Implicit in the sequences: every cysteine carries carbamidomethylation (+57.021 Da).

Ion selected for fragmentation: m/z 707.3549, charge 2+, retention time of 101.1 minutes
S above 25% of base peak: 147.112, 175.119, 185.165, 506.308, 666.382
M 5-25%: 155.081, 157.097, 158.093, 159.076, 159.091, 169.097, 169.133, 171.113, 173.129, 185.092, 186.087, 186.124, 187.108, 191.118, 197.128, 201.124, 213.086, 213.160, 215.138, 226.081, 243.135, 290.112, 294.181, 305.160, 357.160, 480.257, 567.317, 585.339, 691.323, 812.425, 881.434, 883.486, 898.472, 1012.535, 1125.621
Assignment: VLNQM[Oxidation]ANFWFK - 90%
Elemental formula: C67H96N16O16S
Precursor mass error: +2.9 ppm
Bonds covered: 4 of 10
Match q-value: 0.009
Protein match: Phosphoribosylaminoimidazole-succinocarboxamide synthase (purC, Q1LR36)
Protein's organism: Cupriavidus metallidurans
Fragment matches:
- 185.165: a_2
- 147.112: y_1
- 294.181: y_2
- 213.160: b_2
- 480.257: y_3
- 159.091: imm W

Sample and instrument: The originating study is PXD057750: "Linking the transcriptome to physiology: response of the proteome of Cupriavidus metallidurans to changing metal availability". Sample species: Cupriavidus metallidurans CH34. Conditions of this sample: medium: Tris-buffered mineral salt medium with sodium gluconate. Digestion was done with trypsin. Acquired on Orbitrap Exploris 480 with HCD.